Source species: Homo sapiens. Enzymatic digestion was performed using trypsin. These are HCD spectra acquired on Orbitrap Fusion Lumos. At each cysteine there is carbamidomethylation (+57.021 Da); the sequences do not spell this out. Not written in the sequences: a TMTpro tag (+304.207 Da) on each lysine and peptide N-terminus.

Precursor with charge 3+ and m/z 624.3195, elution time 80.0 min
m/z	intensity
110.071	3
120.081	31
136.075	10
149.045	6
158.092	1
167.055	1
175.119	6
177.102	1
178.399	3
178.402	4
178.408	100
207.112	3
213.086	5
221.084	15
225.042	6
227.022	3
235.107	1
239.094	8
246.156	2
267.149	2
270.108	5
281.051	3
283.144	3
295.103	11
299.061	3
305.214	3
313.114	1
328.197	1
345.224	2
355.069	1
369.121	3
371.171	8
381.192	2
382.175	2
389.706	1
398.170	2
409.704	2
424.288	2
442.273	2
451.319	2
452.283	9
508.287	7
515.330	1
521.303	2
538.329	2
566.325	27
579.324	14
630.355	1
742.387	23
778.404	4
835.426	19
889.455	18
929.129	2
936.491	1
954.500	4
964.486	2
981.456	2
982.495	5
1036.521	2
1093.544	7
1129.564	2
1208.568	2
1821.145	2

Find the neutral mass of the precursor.
(m/z − 1.00728) × 3 = 1869.937 Da.

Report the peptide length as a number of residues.
Its length is 13 residues.

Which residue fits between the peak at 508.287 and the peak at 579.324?
gap=71.037; residue=alanine (A); residue mass=71.037

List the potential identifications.
1. FNPDGFFYAYVAR | 99%

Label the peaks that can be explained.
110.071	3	?
120.081	31	imm. F
136.075	10	imm. Y
149.045	6	?
158.092	1	y1-NH3
167.055	1	?
175.119	6	y1
177.102	1	?
178.399	3	?
178.402	4	?
178.408	100	?
207.112	3	int YA-CO
213.086	5	int PD
221.084	15	?
225.042	6	?
227.022	3	?
235.107	1	int YA
239.094	8	?
246.156	2	y2
267.149	2	?
270.108	5	int PDG
281.051	3	?
283.144	3	?
295.103	11	?
299.061	3	?
305.214	3	whole tag
313.114	1	?
328.197	1	y3-NH3
345.224	2	y3
355.069	1	?
369.121	3	?
371.171	8	?
381.192	2	?
382.175	2	int FYA
389.706	1	?
398.170	2	int YAY
409.704	2	?
424.288	2	a1
442.273	2	?
451.319	2	?
452.283	9	b1
508.287	7	y4
515.330	1	?
521.303	2	?
538.329	2	a2
566.325	27	b2
579.324	14	y5
630.355	1	?
742.387	23	y6
778.404	4	b4
835.426	19	b5
889.455	18	y7
929.129	2	?
936.491	1	?
954.500	4	a6
964.486	2	b6-H2O
981.456	2	?
982.495	5	b6
1036.521	2	y8
1093.544	7	y9
1129.564	2	b7
1208.568	2	y10
1821.145	2	?

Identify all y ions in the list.
y1, y2, y3, y4, y5, y6, y7, y8, y9 and y10.

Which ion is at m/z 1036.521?
The ion observed at m/z 1036.521 is y8. It represents the last 8 residues (FFYAYVAR), charge 1+.

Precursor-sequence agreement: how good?
Against the calculated m/z of 624.3198, the error is -0.4 ppm.